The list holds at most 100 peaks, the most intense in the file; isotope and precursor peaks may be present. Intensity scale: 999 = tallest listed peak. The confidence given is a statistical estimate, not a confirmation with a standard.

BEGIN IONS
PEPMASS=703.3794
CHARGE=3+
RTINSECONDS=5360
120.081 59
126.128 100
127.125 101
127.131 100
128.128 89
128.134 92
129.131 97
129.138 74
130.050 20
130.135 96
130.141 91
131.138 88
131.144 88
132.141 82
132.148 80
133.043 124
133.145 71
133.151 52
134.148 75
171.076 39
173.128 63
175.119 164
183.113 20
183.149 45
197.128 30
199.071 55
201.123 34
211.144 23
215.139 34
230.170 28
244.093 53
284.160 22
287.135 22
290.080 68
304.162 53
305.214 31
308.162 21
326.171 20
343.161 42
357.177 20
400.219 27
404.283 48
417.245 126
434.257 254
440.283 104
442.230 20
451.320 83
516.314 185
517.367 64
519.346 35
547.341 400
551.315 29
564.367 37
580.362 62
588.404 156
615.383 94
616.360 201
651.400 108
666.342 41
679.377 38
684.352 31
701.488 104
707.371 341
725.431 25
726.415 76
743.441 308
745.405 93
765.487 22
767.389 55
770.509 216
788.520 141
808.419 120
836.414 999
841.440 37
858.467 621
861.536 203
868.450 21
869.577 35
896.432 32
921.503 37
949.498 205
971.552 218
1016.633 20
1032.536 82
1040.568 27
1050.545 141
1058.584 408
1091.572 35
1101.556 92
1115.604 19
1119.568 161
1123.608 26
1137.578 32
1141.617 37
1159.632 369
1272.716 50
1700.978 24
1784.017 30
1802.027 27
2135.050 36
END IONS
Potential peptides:
  (tmtpro)-EIC(cam)ELTSIDQVVLER	0.99
PTMs: a TMTpro tag on the N-terminus and carbamidomethylation on C3
Calculated mass: 2107.1156 Da
Mass error: +0.4 ppm
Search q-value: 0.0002
Protein match: Unconventional myosin-Ib (Myo1b, Q05096)
Position in protein: 308-322
Measured neutral mass: 2107.116 Da
Order not fixed by the main ion series: none
Matched peaks: reporter 126.128 | reporter 127.125 | reporter 127.131 | reporter 128.128 | reporter 128.134 | reporter 129.131 | reporter 129.138 | reporter 130.135 | reporter 130.141 | reporter 131.138 | reporter 131.144 | reporter 132.141 | reporter 132.148 | immonium C(cam) 133.043 | reporter 133.145 | reporter 133.151 | reporter 134.148 | internal SI-CO 173.128 | y1 175.119 | internal SI-H2O 183.113 | internal LT-H2O 197.128 | internal SI 201.123 | internal LT 215.139 | internal DQ 244.093 | y2-NH3 287.135 | internal C(cam)E 290.080 | y2 304.162 | intact tag 305.214 | internal DQV 343.161 | internal IDQ 357.177 | y3-NH3 400.219 | y3 417.245 | b1 434.257 | internal DQVV 442.230 | y4 516.314 | a2 519.346 | b2 547.341 | y5 615.383 | a3 679.377 | b3 707.371 | y6-H2O 725.431 | y6-NH3 726.415 | y6 743.441 | a4 808.419 | b4 836.414 | y7-NH3 841.440 | y7 858.467 | a5 921.503 | b5 949.498 | y8 971.552 | b6-H2O 1032.536 | y9-H2O 1040.568 | b6 1050.545 | y9 1058.584 | b7-H2O 1119.568 | b7 1137.578 | y10-H2O 1141.617 | y10 1159.632 | y11 1272.716

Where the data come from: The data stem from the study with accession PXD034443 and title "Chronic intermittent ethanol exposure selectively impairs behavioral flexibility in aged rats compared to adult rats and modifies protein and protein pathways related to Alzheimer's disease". Sample from Rattus norvegicus. Sample conditions: material: hippocampus; time: young adult (8 weeks old at start); tmt mix: ethanol gavage and water gavage rats; fraction: 16. The proteins were cleaved with trypsin. Which instrument? Q Exactive HF.